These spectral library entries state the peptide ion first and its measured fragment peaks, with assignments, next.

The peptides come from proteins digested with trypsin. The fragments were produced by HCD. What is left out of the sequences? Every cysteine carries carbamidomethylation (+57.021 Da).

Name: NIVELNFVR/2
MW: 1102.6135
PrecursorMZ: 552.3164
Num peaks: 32
120.081 13 imm(F)
129.102 8
130.087 4
136.076 11
141.103 5
147.114 5
155.118 11
174.705 2
175.119 7 y1
183.114 12
185.165 4
187.147 3
199.181 9
200.121 2
200.140 100 a2
201.123 4 internal VE-CO
224.542 2
227.175 3
228.135 28 b2
229.118 5 internal VE
237.124 3
327.204 4 b3
421.260 3 y3
500.285 3
535.302 8 y4
648.381 20 y5
649.394 5
753.356 3
777.424 34 y6
859.476 4 y7-NH3
876.496 82 y7
999.563 8
Reliability: near certain

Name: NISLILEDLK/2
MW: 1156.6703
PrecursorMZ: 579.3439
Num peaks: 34
129.103 20 y1-H2O
130.086 9 y1-NH3
136.076 17
147.113 19 y1
155.118 15
157.133 10
173.128 13 internal IS-CO
175.117 7
183.114 15 internal IS-H2O
200.139 100 a2
201.124 10 internal IS
204.135 7
205.100 7
209.104 9
212.103 16
228.135 25 b2
260.196 13 y2
266.163 7
283.141 9
351.209 8
504.270 9 y4
524.241 7
539.783 7
617.351 20 y5
708.336 21
709.353 7
730.438 15 y6
744.630 6
807.418 14
839.377 21
843.525 8 y7
920.495 10
930.559 48 y8
932.502 6
Reliability: near certain

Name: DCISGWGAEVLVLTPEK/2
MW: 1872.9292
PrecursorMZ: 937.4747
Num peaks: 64
159.092 10 imm(W)
199.181 4
201.124 9 internal IS
211.145 4
227.103 8 internal PE
228.135 8
246.128 4
248.070 18 a2
258.110 4 internal GAE
259.039 10
276.065 100 b2
276.155 6 y2
278.113 5
286.140 8
298.141 41
343.160 4
357.174 4
357.254 5
373.209 63 y3
373.266 5
389.150 14 b3
417.123 6
456.247 9 y4-H2O
470.263 8
474.257 43 y4
476.182 9 b4
515.194 7 b5-H2O
530.204 7
569.333 14 y5-H2O
587.341 21 y5
617.234 5
686.407 15 y6
689.376 5
691.291 6 a6
719.285 8 b6
776.312 5 b7
783.458 4
799.497 11 y7
800.386 7
854.509 4
898.561 9 y8
899.465 5
901.449 8
913.494 4
976.398 5 b9
988.486 4
1012.553 6
1027.607 13 y9
1059.532 4
1098.641 12 y10
1138.626 5 y11-NH3
1155.661 59 y11
1156.631 47
1177.600 5
1269.657 7
1276.702 6
1341.745 19 y12
1384.692 4
1398.767 26 y13
1405.721 8
1467.784 5 y14-H2O
1485.791 43 y14
1598.873 5 y15
1599.900 4
Reliability: near certain